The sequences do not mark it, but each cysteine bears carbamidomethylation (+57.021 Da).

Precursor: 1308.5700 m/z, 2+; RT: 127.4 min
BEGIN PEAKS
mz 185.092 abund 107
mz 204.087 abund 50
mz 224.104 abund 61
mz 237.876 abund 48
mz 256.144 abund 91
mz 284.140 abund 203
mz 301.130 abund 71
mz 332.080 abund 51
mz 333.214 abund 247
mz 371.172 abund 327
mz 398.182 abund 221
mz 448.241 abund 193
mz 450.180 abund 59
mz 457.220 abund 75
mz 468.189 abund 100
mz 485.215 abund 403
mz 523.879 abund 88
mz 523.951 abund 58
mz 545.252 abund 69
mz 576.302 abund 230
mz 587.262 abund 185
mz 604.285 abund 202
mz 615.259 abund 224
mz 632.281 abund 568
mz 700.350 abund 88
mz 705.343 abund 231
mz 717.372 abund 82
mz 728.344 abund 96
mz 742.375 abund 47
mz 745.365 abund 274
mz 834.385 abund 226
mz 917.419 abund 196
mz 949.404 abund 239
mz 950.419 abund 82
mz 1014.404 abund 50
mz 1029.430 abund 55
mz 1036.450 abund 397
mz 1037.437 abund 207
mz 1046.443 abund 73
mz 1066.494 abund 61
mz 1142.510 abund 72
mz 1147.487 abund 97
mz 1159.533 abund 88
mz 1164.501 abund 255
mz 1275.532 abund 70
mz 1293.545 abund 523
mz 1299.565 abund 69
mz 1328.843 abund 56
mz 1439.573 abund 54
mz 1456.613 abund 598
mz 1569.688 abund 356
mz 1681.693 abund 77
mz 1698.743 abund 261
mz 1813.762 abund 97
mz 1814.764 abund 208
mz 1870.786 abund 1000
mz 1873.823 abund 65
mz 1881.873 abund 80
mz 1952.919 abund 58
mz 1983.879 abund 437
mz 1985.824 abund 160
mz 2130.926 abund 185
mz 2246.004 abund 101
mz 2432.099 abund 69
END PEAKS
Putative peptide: SPWNFLGDELYEQSDEEQDSVK as its M+1 isotope (confidence 0.90)
Modified residues: none; Matched intensity: 85%; Bond coverage: 18 of 21; Protein match: Putative lipid scramblase CLPTM1 (CLPTM1, O96005); Residues whose order the peaks leave open: S1-P2, S20-K22
Matched peaks:
- 185.092: b2
- 256.144: int(PW-CO)
- 284.140: int(PW)
- 301.130: int(WN)
- 333.214: y3
- 371.172: b3
- 398.182: int(PWN)
- 448.241: y4
- 457.220: a4
- 468.189: b4-NH3
- 485.215: b4
- 545.252: int(PWNF)
- 576.302: y5
- 604.285: a5
- 615.259: b5-NH3
- 632.281: b5
- 705.343: y6
- 717.372: a6
- 728.344: b6-NH3
- 745.365: b6
- 834.385: y7
- 917.419: b8
- 949.404: y8
- 1029.430: b9-NH3
- 1036.450: y9
- 1046.443: b9
- 1142.510: b10-NH3
- 1147.487: y10-NH3
- 1159.533: b10
- 1164.501: y10
- 1275.532: y11-H2O
- 1293.545: y11
- 1299.565: p-NH3++
- 1439.573: y12-NH3
- 1456.613: y12
- 1569.688: y13
- 1681.693: y14-NH3
- 1698.743: y14
- 1813.762: y15
- 1814.764: y15 isotope
- 1870.786: y16
- 1983.879: y17
- 2130.926: y18

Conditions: Origin (species): Homo sapiens. The sample: material: cord blood-derived erythroid cells; fraction: SCX fraction 2; method: Q Exactive, label-free. Enzyme used for proteolysis: trypsin. Method used for fragmentation: HCD.